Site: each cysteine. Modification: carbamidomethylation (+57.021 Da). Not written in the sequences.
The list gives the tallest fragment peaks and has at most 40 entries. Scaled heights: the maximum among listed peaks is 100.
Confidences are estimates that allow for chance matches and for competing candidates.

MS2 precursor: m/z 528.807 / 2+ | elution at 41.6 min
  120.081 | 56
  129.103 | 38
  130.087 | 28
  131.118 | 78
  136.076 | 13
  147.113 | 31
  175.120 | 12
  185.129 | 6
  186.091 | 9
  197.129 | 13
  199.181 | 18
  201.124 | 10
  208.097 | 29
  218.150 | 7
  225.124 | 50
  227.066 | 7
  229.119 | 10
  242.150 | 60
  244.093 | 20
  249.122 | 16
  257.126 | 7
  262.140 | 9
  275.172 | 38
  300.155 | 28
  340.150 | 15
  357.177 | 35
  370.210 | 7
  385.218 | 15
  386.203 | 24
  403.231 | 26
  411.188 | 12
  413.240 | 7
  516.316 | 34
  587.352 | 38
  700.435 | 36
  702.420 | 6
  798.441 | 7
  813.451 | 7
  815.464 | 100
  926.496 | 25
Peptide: LQDLALQGAK
Chance of being right: 99%
Not ruled out: none close
Modified residues: none
Calculated mass: 1055.5975 Da
Explained intensity: 71%
Bonds covered: 8 of 9
From protein: Chromogranin-A (CHGA, P10645)
Species: Homo sapiens
Peak assignments:
y1 +K: 147.11
y2 +A: 218.15
y3 +G: 275.17
y4 +Q: 403.23
y5 +L: 516.32
y6 +A: 587.35
y7 +L: 700.44
y8 +D: 815.46
b2 +LQ: 242.15
b3 +D: 357.18
y1-H2O: 129.10
y1-NH3: 130.09
y2-NH3: 201.12
y4-H2O: 385.22
y4-NH3: 386.20
y8-NH3: 798.44
y9-NH3: 926.50
b2-NH3: 225.12
b3-NH3: 340.15
int LA: 185.13
int DL: 229.12
int QD: 244.09
int QGA: 257.13
int DLA: 300.16
int ALQG: 370.21
int DLAL: 413.24

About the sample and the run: The sample material stems from Homo sapiens. Tandem mass spectra were obtained by HCD.